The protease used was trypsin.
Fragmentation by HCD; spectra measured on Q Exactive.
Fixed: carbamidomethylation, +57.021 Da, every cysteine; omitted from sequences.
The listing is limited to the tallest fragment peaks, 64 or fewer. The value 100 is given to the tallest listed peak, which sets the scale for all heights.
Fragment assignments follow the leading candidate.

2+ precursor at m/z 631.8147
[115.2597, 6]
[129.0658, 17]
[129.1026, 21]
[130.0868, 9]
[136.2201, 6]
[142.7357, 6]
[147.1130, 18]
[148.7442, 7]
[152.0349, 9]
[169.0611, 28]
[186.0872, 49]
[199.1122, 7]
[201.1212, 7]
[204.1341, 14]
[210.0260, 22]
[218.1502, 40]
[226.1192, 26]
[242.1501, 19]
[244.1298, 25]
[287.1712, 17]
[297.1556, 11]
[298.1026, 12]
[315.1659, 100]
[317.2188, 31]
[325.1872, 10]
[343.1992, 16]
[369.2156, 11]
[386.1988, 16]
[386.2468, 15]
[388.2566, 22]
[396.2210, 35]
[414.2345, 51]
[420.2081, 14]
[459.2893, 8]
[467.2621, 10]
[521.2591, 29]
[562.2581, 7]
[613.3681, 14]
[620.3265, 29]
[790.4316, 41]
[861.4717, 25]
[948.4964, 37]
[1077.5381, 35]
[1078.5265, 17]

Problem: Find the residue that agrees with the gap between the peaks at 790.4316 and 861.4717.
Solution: A gap of 71.0401 fits alanine (A), residue mass 71.0371.

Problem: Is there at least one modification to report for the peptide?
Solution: None.

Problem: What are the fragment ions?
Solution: 147.11 [y1], 204.13 [y2], 420.21 [y4], 521.26 [y5], 620.33 [y6], 790.43 [y8], 861.47 [y9], 948.50 [y10], 1077.54 [y11], 186.09 [b2], 129.10 [y1-18], 130.09 [y1-17], 315.17 [y3-18], 169.06 [b2-17], 298.10 [b3-17], 129.07 [AG internal], 242.15 [AGI internal]

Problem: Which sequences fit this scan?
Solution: GQESAGIVTSEGK
Est. probability: 0.99

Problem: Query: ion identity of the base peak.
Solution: The identity of the m/z 315.1659 peak is y3-18: the last 3 residues (EGK), charge 1+ after loss of water.

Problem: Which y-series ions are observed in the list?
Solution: y1, y2, y4, y5, y6, y8, y9, y10 and y11.